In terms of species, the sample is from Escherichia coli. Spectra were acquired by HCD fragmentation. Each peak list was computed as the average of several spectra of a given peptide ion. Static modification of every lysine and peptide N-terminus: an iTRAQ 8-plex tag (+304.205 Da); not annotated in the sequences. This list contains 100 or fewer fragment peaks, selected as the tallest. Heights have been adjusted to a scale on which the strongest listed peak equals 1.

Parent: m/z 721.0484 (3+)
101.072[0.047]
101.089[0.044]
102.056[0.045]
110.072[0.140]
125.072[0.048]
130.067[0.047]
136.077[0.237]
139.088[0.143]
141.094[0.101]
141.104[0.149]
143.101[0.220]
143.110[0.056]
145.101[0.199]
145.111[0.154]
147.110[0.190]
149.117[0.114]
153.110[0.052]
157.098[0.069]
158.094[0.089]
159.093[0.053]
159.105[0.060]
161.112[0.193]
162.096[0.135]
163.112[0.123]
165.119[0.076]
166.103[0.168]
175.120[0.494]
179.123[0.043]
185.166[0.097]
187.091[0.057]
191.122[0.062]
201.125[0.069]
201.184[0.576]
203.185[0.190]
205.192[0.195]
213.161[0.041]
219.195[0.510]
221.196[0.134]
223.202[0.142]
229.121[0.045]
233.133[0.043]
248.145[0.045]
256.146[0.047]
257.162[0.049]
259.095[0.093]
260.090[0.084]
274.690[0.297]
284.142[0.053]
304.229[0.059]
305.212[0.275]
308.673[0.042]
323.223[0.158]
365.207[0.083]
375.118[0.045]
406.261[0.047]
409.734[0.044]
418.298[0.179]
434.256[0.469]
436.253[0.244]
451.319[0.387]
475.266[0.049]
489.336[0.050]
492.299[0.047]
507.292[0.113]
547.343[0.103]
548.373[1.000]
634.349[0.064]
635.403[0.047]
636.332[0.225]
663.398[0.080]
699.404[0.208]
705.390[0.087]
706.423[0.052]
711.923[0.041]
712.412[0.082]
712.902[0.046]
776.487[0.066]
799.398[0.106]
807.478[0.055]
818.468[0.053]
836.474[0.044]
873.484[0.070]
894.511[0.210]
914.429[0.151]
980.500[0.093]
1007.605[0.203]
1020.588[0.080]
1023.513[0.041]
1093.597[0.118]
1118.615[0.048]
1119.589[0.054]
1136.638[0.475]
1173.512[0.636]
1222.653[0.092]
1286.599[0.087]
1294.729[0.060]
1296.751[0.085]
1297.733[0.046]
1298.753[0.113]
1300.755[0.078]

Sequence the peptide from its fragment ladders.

For precursor m/z 721.0484 and charge 3+: neutral mass 2160.123 Da.

y ladder as read from the C-terminus, with water plus a proton (19.018) as the base:
y1 451.319: +432.301 = K(+304.21)
y2 548.373: +97.054 = P
y3 663.398: +115.025 = D
y4 776.487: +113.089 = L/I
Step from the last y ion to MH+: 1384.64 = residues not identified by this step

b series, N-terminal residue first, counted from a proton (1.007):
b1 436.253: +435.246 = M with the terminal +304.21
b2 507.292: +71.039 = A
b3 636.332: +129.040 = E
b4 799.398: +163.066 = Y
b5 914.429: +115.031 = D
b ion 1173.512: +259.083 = a gap that fits M + Q (order open)
b ion 1286.599: +113.087 = L/I

Between the cleavages of b 1286.599 and y 776.487, by the precursor mass: 99.05 = V

From these steps alone: MAEYD[gap 259.083]LVLDPK. I and L are not distinguished.

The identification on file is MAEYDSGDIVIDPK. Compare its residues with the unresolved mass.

259.083 = SGD (calculated 259.080)
The whole peptide comes to 2160.123 Da, against 2160.123 measured.

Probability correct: 0.99
Identified fragments: 102.056 is Imm-E; 136.077 is Imm-Y; 260.090 is internal DSG; 274.690 is y2++; 305.212 is tag ion; 375.118 is internal DSGD; 436.253 is b1+; 451.319 is y1+; 507.292 is b2+; 548.373 is y2+; 636.332 is b3+; 663.398 is y3+; 776.487 is y4+; 799.398 is b4+; 914.429 is b5+; 1173.512 is b8+; 1286.599 is b9+